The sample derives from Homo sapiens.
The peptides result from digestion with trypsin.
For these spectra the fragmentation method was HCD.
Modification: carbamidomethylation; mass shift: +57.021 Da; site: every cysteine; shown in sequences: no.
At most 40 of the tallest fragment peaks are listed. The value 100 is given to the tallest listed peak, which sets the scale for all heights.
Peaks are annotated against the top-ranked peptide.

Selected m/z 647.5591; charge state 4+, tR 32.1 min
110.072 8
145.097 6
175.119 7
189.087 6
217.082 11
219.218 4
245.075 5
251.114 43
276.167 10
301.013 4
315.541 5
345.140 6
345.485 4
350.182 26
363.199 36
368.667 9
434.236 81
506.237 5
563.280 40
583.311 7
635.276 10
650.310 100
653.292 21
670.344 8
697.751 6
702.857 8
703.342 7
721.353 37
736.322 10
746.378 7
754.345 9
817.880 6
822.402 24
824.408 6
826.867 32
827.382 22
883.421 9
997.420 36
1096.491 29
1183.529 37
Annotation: 175.12 y1, 276.17 y2, 363.20 y3, 434.24 y4, 563.28 y5, 650.31 y6, 721.35 y7, 822.40 y8, 702.86 y13++, 746.38 y14++, 251.11 b2, 350.18 b3, 653.29 b6, 754.35 b7, 997.42 b9, 1096.49 b10, 1183.53 b11, 826.87 b15++, 883.42 b16++, 703.34 y7-H2O, 506.24 b5-H2O, 635.28 b6-H2O, 736.32 b7-H2O, 368.67 b7-H2O++, 817.88 b15-H2O++, 189.09 int ST, 217.08 int SE, 245.08 int DE, 345.14 int TQD, 583.31 int PKDEL, 110.07 Imm-H
Sequence: [Acetyl]-AHVSSETQDVSPKDELTASEASTR (firm)
Elemental formula: C105H171N31O45 | Calculated mass: 2586.2045 Da | Mass error: +1.1 ppm | Bond coverage: 16 of 23 | Protein: Heat shock transcription factor, Y-linked (HSFY1, Q96LI6) | Position in protein: 2-25 | Species: Homo sapiens | Measured neutral mass: 2586.207 Da | Order taken from the database: A1-H2, S4-E6, Q8-D9, P12-E15